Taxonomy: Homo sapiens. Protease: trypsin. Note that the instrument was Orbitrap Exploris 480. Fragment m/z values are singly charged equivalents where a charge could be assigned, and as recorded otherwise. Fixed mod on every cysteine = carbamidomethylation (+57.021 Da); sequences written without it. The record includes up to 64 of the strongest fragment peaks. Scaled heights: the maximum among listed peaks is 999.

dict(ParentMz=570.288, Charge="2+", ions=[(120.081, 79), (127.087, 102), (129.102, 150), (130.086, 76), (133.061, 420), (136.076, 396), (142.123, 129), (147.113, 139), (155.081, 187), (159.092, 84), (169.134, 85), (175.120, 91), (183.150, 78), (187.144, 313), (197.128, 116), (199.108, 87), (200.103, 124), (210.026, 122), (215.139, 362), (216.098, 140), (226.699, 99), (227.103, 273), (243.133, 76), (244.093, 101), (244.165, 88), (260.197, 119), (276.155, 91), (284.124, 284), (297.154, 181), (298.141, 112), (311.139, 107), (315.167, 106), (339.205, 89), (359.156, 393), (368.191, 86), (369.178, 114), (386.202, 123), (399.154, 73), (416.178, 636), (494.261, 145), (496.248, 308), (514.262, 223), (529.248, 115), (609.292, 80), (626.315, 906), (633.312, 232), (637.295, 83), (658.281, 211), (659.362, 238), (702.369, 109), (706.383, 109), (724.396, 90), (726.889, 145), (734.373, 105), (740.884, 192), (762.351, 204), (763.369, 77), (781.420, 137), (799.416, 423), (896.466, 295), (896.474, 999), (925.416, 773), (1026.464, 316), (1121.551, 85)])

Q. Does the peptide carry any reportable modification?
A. No reportable modification.

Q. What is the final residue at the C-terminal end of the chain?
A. N = asparagine.

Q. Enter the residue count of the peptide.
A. 11 residues in total.

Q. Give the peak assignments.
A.
133.061  y1 +N
359.156  y3 +PE
416.178  y4 +G
626.315  y6 +PL
216.098  b2 +QS
315.167  b3 +V
386.202  b4 +A
514.262  b5 +Q
724.396  b7 +PL
781.420  b8 +G
244.093  y2-18
399.154  y4-17
609.292  y6-17
297.154  b3-18
298.141  b3-17
368.191  b4-18
369.178  b4-17
496.248  b5-18
706.383  b7-18
284.124  internal GPE
339.205  internal QPL
494.261  internal PLGPE

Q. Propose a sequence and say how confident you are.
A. QSVAQPLGPEN (confidence 99%)